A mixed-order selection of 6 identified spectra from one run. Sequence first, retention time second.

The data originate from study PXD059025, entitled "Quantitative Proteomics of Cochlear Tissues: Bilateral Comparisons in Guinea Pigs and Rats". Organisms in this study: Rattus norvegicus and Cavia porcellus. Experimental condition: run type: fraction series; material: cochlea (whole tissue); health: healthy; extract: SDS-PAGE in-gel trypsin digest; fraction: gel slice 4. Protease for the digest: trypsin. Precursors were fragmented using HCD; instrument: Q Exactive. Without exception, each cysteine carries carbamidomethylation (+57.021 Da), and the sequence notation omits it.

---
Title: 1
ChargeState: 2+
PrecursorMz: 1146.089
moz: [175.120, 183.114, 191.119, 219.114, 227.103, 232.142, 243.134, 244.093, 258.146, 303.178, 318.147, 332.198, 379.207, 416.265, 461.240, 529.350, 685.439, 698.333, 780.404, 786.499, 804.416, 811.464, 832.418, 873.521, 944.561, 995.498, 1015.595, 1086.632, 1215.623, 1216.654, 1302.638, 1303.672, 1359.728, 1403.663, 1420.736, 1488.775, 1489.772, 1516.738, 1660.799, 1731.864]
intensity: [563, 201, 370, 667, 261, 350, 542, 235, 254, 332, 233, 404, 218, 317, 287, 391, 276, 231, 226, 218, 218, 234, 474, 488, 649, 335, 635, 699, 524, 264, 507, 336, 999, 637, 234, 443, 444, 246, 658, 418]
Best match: AFLEVNEEGSEAAASTGVLLAGR [99%]
Ion assignments: 175.120 y1 | 191.119 a2 | 219.114 b2 | 232.142 y2 | 243.134 LE internal | 244.093 NE internal | 258.146 TGV internal | 303.178 y3 | 332.198 b3 | 416.265 y4 | 461.240 b4 | 529.350 y5 | 685.439 y7 | 873.521 y9 | 944.561 y10 | 1015.595 y11 | 1086.632 y12 | 1359.728 y15 | 1488.775 y16 | 1489.772 y16 iso1 | 1731.864 y18
Eluted at 35.7 min

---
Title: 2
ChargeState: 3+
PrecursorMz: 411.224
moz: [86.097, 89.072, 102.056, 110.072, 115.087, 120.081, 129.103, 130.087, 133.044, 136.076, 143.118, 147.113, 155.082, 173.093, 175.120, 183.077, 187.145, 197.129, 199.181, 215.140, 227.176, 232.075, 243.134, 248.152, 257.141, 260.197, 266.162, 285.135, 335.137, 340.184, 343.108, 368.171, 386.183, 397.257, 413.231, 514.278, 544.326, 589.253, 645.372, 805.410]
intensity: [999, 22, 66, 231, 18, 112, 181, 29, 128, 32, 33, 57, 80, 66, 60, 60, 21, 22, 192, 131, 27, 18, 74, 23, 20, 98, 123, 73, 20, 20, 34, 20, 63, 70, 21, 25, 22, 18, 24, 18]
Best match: LLEACTFHKL [99%]
Ion assignments: 86.097 immonium L/I | 102.056 immonium E | 110.072 immonium H | 120.081 immonium F | 133.044 immonium C(cam) | 199.181 a2 | 215.140 LE-CO internal | 227.176 b2 | 232.075 AC internal | 243.134 LE internal | 257.141 FH-CO internal | 260.197 y2 | 266.162 HK internal | 285.135 FH internal | 368.171 TFH-H2O internal | 386.183 TFH internal | 397.257 y3 | 413.231 FHK internal | 514.278 TFHK internal | 544.326 y4 | 645.372 y5 | 805.410 y6
Eluted at 27.1 min

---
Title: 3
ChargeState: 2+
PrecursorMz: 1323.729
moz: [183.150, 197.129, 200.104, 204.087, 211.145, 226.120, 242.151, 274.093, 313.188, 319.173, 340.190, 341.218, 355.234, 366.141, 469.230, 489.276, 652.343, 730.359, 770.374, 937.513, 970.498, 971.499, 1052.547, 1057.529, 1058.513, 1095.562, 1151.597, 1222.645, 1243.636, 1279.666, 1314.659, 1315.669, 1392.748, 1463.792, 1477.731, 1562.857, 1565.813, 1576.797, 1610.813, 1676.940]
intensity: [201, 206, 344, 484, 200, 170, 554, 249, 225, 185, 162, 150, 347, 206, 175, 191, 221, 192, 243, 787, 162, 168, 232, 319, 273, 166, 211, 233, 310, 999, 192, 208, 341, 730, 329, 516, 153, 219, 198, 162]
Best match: LQLLTDSEALVALGAVDTALYAVGSR [99%]
Ion assignments: 242.151 b2 | 313.188 ALGA internal | 319.173 y3 | 341.218 VALG internal | 355.234 b3 | 489.276 y5 | 652.343 y6 | 937.513 y9 | 971.499 b9 | 1052.547 y10 | 1151.597 y11 | 1222.645 y12 | 1279.666 y13 | 1392.748 y14 | 1463.792 y15 | 1562.857 y16
Eluted at 57.0 min

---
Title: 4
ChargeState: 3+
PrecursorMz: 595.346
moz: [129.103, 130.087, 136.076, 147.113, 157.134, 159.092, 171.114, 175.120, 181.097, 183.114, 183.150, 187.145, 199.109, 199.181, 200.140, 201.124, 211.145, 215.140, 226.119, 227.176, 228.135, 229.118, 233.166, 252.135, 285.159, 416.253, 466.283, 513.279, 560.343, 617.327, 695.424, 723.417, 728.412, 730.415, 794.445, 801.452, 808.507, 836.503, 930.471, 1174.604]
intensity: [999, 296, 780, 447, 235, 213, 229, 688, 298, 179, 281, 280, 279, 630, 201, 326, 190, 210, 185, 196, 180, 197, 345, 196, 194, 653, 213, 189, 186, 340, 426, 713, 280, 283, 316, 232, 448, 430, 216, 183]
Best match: INERPIIFALSNPTAK [99%]
Ion assignments: 129.103 y1-H2O | 130.087 y1-NH3 | 147.113 y1 | 200.140 a2 | 201.124 y2-NH3 | 228.135 b2 | 416.253 y4 | 513.279 b4 | 617.327 y6 | 695.424 a6 | 723.417 b6 | 730.415 y7 | 801.452 y8 | 808.507 a7 | 836.503 b7
Eluted at 33.5 min

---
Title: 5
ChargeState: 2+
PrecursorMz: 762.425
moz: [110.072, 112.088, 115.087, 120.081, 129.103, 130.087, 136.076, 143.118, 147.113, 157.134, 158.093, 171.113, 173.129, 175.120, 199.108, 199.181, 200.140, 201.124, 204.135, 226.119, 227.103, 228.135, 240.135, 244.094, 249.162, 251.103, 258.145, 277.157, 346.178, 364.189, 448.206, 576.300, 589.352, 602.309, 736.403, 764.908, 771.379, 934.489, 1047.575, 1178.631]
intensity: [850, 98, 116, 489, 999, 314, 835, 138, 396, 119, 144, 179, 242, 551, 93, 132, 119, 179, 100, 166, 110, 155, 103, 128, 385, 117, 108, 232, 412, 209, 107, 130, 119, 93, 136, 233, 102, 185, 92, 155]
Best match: IYSILGSTLKDEGK [99%]
Ion assignments: 129.103 y1-H2O | 130.087 y1-NH3 | 136.076 immonium Y | 147.113 y1 | 204.135 y2 | 240.135 LGS-H2O internal | 249.162 a2 | 258.145 LGS internal | 277.157 b2 | 346.178 b3-H2O | 364.189 b3 | 448.206 y4 | 576.300 y5 | 934.489 y9 | 1047.575 y10
Eluted at 30.2 min

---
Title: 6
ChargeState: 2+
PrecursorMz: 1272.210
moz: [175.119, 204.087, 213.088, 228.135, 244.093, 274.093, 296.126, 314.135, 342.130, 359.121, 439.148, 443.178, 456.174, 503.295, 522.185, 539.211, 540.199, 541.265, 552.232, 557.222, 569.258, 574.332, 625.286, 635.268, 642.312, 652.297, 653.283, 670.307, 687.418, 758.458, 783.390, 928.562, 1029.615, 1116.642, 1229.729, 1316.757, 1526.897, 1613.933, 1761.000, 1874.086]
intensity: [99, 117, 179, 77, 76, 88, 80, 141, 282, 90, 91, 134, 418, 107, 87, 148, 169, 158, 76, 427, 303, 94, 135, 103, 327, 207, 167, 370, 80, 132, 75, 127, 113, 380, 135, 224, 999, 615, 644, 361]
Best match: TPDENIIFSPLSISTGLALASLGAR [90%]
Ion assignments: 175.119 y1 | 213.088 PD internal | 228.135 NI internal | 244.093 EN internal | 296.126 b3-H2O | 314.135 b3 | 342.130 PDE internal | 359.121 DEN internal | 443.178 b4 | 456.174 PDEN internal | 503.295 y5 | 539.211 b5-H2O | 540.199 b5-NH3 | 557.222 b5 | 569.258 PDENI internal | 574.332 y6 | 642.312 a6 | 652.297 b6-H2O | 653.283 b6-NH3 | 670.307 b6 | 687.418 y7 | 758.458 y8 | 783.390 b7 | 928.562 y10 | 1029.615 y11 | 1116.642 y12 | 1229.729 y13 | 1316.757 y14 | 1526.897 y16 | 1613.933 y17 | 1761.000 y18 | 1874.086 y19
Eluted at 54.6 min